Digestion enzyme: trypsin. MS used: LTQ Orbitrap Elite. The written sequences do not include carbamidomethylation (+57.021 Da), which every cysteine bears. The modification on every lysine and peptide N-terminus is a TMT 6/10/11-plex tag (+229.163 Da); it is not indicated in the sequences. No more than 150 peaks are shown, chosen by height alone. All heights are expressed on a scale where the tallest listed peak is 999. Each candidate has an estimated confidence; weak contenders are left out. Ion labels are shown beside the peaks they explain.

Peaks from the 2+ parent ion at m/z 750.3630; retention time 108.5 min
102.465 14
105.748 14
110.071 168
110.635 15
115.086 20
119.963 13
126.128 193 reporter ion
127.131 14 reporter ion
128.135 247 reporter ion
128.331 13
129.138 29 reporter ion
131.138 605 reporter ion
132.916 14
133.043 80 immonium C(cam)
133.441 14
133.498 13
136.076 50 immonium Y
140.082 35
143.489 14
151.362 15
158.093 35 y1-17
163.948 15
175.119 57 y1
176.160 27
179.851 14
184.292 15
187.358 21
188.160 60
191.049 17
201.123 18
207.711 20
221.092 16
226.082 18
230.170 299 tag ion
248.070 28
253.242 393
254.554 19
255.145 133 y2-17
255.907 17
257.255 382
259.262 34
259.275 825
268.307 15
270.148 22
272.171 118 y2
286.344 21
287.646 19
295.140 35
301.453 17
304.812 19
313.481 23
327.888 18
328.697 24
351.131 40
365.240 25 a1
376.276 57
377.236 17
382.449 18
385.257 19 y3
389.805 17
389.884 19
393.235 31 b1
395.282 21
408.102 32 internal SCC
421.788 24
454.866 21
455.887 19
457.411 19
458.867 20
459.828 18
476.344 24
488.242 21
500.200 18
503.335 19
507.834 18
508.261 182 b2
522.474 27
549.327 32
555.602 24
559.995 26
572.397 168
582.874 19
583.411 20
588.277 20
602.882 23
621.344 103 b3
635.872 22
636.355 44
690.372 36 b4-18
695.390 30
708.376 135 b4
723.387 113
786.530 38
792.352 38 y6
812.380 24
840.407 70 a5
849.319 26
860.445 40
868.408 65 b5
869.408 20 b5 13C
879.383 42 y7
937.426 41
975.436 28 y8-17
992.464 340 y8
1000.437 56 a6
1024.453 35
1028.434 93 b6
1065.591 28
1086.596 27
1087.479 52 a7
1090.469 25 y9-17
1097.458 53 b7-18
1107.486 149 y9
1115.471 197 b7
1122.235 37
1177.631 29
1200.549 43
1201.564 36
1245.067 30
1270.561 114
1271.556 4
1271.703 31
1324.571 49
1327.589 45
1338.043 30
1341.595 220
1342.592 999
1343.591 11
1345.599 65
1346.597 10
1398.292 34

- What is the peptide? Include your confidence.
  YDLSCCSLPR
Confidence in the match: 99%

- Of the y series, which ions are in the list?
  y1, y2, y3, y6, y7, y8 and y9.

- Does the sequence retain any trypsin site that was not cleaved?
  No missed sites.